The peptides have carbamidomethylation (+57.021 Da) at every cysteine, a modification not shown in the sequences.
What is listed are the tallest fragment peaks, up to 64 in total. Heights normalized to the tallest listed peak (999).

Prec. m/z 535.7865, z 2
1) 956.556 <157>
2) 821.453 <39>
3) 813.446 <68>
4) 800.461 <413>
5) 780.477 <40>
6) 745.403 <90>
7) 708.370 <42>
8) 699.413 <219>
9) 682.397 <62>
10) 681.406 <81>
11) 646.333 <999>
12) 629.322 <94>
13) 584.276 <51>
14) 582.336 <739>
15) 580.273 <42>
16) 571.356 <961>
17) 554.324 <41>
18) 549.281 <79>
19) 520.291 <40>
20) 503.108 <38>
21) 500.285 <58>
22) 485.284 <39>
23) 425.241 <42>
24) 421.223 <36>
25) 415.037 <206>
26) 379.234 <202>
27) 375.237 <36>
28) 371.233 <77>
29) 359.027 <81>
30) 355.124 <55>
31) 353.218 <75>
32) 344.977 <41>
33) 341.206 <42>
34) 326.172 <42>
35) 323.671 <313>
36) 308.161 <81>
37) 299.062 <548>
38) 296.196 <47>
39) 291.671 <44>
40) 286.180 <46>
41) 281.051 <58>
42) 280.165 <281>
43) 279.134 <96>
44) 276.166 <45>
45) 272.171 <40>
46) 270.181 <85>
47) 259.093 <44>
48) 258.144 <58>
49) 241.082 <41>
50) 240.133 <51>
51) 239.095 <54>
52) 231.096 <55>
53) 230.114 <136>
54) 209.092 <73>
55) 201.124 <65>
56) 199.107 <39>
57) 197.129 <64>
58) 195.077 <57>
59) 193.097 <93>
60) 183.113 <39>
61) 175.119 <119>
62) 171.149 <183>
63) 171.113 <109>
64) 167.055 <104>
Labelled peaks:
y1: 175.119
a2: 199.107
b2-H2O: 209.092
y6-CH4SO 2+: 291.671
internal-PVV: 296.196
b3-H2O: 308.161
y6 2+: 323.671
b3: 326.172
internal-VVPG: 353.218
y3: 421.223
b4: 425.241
y5-CH4SO: 485.284
y5: 549.281
y6-CH4SO: 582.336
y6: 646.333
y7-CH4SO: 681.406
y7: 745.403
y8-CH4SO: 780.477
Rank 1: EPVVPGAVM[+15.9949]R 99%
Mods: oxidation on M9
Chemical formula: C46H79N13O14S
Theoretical neutral mass: 1069.5590 Da
Error: -0.5 ppm
Share of listed intensity explained: 35%
Protein match: Inorganic pyrophosphatase (ppa, O67501)
Protein's organism: Aquifex aeolicus
Observed mass: 1069.558 Da
Probably mixed in: LGVTQPVVTR [z=2] - b2 171.113, b3 270.181, y2 276.166, y3 375.237, y5 571.356, y6 699.413, y7 800.461, y9 956.556

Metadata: Sample species: Aquifex aeolicus. The proteins were cleaved with trypsin. Instrument: Q Exactive (fragmentation by HCD).